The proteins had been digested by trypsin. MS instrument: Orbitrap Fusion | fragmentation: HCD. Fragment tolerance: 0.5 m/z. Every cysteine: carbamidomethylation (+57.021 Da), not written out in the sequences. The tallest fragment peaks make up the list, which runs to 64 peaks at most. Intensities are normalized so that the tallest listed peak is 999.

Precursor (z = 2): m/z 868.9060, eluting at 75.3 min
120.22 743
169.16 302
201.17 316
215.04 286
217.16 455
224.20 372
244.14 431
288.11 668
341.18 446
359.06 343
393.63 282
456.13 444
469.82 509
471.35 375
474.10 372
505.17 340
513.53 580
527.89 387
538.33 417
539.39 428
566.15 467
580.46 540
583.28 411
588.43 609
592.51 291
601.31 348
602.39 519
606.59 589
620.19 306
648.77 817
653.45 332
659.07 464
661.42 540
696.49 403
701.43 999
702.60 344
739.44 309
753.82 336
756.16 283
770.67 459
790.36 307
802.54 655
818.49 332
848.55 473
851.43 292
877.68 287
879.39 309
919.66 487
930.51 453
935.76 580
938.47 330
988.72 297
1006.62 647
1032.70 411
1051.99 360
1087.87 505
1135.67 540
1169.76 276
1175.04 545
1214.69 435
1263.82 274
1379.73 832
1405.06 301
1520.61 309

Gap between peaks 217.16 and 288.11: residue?
The interval measures 70.95 and matches alanine (A), residue mass 71.04.

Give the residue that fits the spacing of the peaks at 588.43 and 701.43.
The gap comes to 113.00. The residue that fits is leucine or isoleucine (L/I), residue mass 113.08.

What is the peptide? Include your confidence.
TDAADQEASFLNELGR
P(correct): 0.99
Runners-up: nothing close

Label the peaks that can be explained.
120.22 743 imm F
169.16 302 ?
201.17 316 ?
215.04 286 ?
217.16 455 b2+
224.20 372 ?
244.14 431 ?
288.11 668 b3+
341.18 446 b4-H2O+
359.06 343 ?
393.63 282 ?
456.13 444 ?
469.82 509 ?
471.35 375 ?
474.10 372 ?
505.17 340 ?
513.53 580 ?
527.89 387 ?
538.33 417 ?
539.39 428 ?
566.15 467 ?
580.46 540 ?
583.28 411 ?
588.43 609 y5+
592.51 291 ?
601.31 348 ?
602.39 519 b6+
606.59 589 ?
620.19 306 ?
648.77 817 ?
653.45 332 ?
659.07 464 ?
661.42 540 ?
696.49 403 ?
701.43 999 y6+
702.60 344 y6+ iso1
739.44 309 ?
753.82 336 ?
756.16 283 ?
770.67 459 ?
790.36 307 ?
802.54 655 b8+
818.49 332 y15++
848.55 473 y7+
851.43 292 ?
877.68 287 ?
879.39 309 ?
919.66 487 ?
930.51 453 ?
935.76 580 y8+
938.47 330 ?
988.72 297 y9-H2O+
1006.62 647 y9+
1032.70 411 ?
1051.99 360 ?
1087.87 505 ?
1135.67 540 y10+
1169.76 276 ?
1175.04 545 ?
1214.69 435 ?
1263.82 274 y11+
1379.73 832 ?
1405.06 301 ?
1520.61 309 ?